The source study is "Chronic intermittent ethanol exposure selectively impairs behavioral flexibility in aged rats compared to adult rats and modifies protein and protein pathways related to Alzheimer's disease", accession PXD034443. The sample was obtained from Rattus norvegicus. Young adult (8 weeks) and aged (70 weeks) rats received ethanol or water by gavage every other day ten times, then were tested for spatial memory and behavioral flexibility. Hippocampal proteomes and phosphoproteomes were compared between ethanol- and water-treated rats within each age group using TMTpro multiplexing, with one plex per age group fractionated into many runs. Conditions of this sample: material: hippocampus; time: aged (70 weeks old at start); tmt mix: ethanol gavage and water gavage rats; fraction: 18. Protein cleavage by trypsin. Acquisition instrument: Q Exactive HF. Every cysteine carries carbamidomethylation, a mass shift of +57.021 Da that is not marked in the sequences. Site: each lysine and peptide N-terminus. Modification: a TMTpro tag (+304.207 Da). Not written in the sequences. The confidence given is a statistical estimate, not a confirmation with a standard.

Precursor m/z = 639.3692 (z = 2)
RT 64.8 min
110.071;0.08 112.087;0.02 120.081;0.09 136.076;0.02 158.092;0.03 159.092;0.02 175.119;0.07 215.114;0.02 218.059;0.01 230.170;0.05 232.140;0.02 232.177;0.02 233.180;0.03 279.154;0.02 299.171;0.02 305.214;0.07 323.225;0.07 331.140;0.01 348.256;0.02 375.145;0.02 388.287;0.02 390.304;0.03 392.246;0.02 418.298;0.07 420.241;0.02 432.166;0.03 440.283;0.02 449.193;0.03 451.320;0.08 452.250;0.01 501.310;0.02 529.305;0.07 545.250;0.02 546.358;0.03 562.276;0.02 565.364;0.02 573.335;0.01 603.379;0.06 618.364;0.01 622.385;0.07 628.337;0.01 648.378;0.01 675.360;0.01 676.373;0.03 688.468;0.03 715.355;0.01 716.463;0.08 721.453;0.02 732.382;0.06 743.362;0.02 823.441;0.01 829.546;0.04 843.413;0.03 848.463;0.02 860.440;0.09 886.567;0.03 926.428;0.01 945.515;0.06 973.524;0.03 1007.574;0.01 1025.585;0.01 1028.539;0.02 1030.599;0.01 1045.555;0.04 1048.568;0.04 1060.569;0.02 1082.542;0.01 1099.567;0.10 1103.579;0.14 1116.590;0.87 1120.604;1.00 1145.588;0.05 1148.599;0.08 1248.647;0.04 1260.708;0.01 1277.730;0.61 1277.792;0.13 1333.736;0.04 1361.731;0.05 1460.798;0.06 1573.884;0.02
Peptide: LQGLLGCGR
Assignment confidence: 90%
Alternatives: -
Modified residues: only the fixed ones | Formula: C48[13C]7H97N15[15N]2O15S | Calculated mass: 1276.7246 Da | Error: -0.6 ppm | Matched intensity: 29% | Bond coverage: 8 of 8 | Neutral mass: 1276.724 Da | Order taken from the database: none
Peak identities: 1277.730 precursor, 860.440 y8, 716.463 b4, 305.214 cleaved tag, 175.119 y1, 418.298 b1, 732.382 y7, 603.379 b3, 829.546 b5, 390.304 a1, 449.193 y4, 843.413 y8-NH3, 546.358 b2, 158.092 y1-NH3, 432.166 y4-NH3, 688.468 a4, 886.567 b6, 562.276 y5, 375.145 y3-NH3, 545.250 y5-NH3, 232.140 y2, 112.087 immonium R-NH3, 215.114 y2-NH3, 715.355 y7-NH3, 675.360 y6